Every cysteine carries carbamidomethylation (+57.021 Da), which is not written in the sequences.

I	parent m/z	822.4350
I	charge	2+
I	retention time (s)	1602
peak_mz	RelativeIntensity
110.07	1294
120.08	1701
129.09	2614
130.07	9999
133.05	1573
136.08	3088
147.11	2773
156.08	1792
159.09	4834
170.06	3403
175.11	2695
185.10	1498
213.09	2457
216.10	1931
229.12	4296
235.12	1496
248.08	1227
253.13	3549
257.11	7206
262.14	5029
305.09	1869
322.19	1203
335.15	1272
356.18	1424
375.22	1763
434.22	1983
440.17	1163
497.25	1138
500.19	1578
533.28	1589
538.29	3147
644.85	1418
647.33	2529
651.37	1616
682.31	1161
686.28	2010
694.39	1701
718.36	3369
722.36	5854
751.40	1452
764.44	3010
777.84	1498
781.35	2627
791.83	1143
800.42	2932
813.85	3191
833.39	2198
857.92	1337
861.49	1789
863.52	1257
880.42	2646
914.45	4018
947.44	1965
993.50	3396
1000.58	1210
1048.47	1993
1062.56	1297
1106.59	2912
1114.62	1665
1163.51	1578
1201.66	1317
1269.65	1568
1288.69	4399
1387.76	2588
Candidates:
1. (+26)-TEVSSNHVLIYLDK, probability 0.65
Measured neutral mass: 1642.855 Da
Interpreted peaks: y1 at 147.11 | y2 at 262.14 | y3 at 375.22 | y4 at 538.29 | y5 at 651.37 | y7 at 863.52 | y8 at 1000.58 | y9 at 1114.62 | y10 at 1201.66 | y11 at 1288.69 | y11(2+) at 644.85 | y12 at 1387.76 | b2 at 257.11 | b3 at 356.18 | b7 at 781.35 | b8 at 880.42 | b9 at 993.50 | b9(2+) at 497.25 | b10 at 1106.59 | b11 at 1269.65 | a2 at 229.12 | immonium H at 110.07 | immonium Y at 136.08

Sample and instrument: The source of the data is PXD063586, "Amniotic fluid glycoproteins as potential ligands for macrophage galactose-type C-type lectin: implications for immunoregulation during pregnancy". Taxonomy: Homo sapiens. Conditions of this sample: material: amniotic fluid. The proteins were cleaved with trypsin. Which instrument? Orbitrap Exploris 480.